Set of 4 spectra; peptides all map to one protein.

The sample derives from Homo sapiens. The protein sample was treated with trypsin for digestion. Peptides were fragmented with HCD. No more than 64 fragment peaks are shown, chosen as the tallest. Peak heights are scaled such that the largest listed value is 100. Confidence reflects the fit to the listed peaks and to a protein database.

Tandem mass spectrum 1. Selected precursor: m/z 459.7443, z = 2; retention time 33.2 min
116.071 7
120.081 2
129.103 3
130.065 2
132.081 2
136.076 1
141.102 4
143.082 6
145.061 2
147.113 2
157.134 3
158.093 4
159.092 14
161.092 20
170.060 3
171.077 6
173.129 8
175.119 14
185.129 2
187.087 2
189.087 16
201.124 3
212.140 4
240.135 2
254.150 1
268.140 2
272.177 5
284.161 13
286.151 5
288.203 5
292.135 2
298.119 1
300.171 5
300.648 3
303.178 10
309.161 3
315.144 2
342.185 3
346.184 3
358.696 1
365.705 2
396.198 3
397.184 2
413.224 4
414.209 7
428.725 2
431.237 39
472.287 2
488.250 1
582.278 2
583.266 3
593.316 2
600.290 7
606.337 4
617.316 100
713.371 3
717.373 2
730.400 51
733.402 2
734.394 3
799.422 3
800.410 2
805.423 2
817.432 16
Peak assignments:
ion	m/z
y1+	175.119
y2+	303.178
y3+	431.237
y4+	617.316
y4++	309.161
y5+	730.400
y5++	365.705
y6+	817.432
b2+	189.087
b4+	488.250
y1-NH3+	158.093
y2-NH3+	286.151
y3-H2O+	413.224
y3-NH3+	414.209
y4-NH3+	600.290
y4-NH3++	300.648
y5-NH3+	713.371
y6-H2O+	799.422
y6-NH3+	800.410
b2-H2O+	171.077
b3-H2O+	284.161
a2+	161.092
int. SL-CO	173.129
int. SL	201.124
int. LW-CO	272.177
int. LW	300.171
int. WQ	315.144
imm(W)	159.092
Rank 1: TSLWQQR
Confidence in the match: 0.99
Could also be: none

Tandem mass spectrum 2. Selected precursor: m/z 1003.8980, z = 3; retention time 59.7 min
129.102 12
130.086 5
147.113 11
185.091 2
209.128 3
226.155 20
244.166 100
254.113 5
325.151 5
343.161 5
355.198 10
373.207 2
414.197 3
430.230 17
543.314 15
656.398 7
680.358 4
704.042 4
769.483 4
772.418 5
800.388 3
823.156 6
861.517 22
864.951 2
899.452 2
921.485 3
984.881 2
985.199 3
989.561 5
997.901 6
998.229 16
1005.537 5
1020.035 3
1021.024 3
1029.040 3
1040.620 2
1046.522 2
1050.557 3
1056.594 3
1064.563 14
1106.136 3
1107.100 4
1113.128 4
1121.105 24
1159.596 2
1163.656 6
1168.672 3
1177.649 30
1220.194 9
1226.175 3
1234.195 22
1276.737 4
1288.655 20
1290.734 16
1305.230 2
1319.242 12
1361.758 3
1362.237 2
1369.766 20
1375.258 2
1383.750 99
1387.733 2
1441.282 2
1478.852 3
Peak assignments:
ion	m/z
y1+	147.113
y2+	244.166
y3+	373.207
y4+	430.230
y5+	543.314
y6+	656.398
y7+	769.483
y10+	1040.620
y16++	861.517
y25++	1369.766
b2+	185.091
b4+	343.161
b5+	414.197
b8+	800.388
b9+	899.452
b10+	1046.522
b11+	1159.596
b12+	1288.655
b13+	1387.733
b14++	772.418
b16++	864.951
b17++	921.485
b19++	1029.040
b20++	1064.563
b21++	1121.105
b22++	1177.649
b23++	1234.195
b24++	1290.734
b25++	1319.242
b26++	1383.750
y1-H2O+	129.102
y1-NH3+	130.086
y2-H2O+	226.155
y3-H2O+	355.198
b3-H2O+	254.113
b4-H2O+	325.151
b19-H2O++	1020.035
b26-NH3++	1375.258
prec-H2O+++	997.901
prec-NH3+++	998.229
Rank 1: (ac)-AASAAETRVFLEVRGQLQSALLILGEPK
Confidence in the match: 0.99
Could also be: none

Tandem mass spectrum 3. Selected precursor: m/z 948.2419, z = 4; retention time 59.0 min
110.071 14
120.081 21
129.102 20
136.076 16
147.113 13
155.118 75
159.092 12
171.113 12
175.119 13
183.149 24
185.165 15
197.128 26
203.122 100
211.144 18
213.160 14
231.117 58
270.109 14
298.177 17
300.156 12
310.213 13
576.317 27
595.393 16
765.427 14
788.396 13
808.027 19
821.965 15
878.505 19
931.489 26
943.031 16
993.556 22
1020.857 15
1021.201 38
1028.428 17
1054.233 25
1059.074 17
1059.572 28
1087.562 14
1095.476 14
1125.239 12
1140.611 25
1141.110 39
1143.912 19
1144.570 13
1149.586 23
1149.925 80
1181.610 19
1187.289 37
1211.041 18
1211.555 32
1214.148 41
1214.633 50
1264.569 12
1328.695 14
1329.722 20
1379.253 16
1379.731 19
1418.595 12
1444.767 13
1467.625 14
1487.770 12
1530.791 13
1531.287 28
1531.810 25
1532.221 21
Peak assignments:
ion	m/z
y1+	175.119
y5+	595.393
y13++	765.427
y14++	821.965
y15++	878.505
y16++	943.031
y17++	993.556
y18++	1059.074
y19++	1140.611
y20++	1214.148
y22++	1328.695
y23++	1379.253
y26++	1530.791
y26+++	1020.857
y28+++	1087.562
y30+++	1149.586
y31+++	1187.289
b2+	231.117
a2+	203.122
int. LGE	300.156
imm(F)	120.081
imm(Y)	136.076
y18++ isotope	1059.572
y19++ isotope	1141.110
y30+++ isotope	1149.925
y26++ isotope	1531.287
Rank 1: VMLGETVSSETTKFYMTEIIIQSSERSFPIIPR
Confidence in the match: 0.99
Could also be: none

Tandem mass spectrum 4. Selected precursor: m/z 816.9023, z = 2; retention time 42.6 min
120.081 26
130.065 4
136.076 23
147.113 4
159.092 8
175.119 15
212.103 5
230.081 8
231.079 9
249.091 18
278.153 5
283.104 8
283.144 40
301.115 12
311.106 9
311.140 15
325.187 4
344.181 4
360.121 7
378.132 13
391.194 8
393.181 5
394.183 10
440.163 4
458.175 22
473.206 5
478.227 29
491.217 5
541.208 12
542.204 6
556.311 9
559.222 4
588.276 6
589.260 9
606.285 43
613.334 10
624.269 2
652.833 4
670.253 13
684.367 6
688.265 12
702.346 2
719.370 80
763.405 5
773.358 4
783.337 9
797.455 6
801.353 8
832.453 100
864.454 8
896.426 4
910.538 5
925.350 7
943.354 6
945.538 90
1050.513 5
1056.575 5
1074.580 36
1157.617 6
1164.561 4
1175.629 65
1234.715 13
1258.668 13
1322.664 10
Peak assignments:
ion	m/z
y1+	175.119
y3+	391.194
y4+	478.227
y5+	606.285
y6+	719.370
y7+	832.453
y8+	945.538
y9+	1074.580
y10+	1175.629
y11+	1322.664
b2+	311.140
b3+	458.175
b4+	559.222
b5+	688.265
b6+	801.353
y5-H2O+	588.276
y5-NH3+	589.260
y6-NH3+	702.346
y9-H2O+	1056.575
y10-H2O+	1157.617
y11-CH4SO+	1258.668
y11-H2O++	652.833
b3-H2O+	440.163
b4-H2O+	541.208
b5-CH4SO+	624.269
b5-H2O+	670.253
b6-H2O+	783.337
b7-H2O+	896.426
a2+	283.144
a6+	773.358
int. M(ox)T-H2O	231.079
int. M(ox)T	249.091
int. YM(ox)	311.106
int. TEI	344.181
int. M(ox)TE-H2O	360.121
int. M(ox)TE	378.132
int. M(ox)TEI	491.217
imm(F)	120.081
imm(Y)	136.076
Rank 1: FYM(ox)TEIIIQSSER
Confidence in the match: 0.99
Could also be: none

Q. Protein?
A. E3 ubiquitin-protein ligase E3D (UBE3D, Q7Z6J8).

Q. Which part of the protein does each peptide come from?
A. AASAAETRVFLEVRGQLQSALLILGEPK (2-29), TSLWQQR (174-180), VMLGETVSSETTKFYMTEIIIQSSERSFPIIPR (214-246), FYMTEIIIQSSER (227-239).

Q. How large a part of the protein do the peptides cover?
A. 68 of 389 amino acid residues (17%).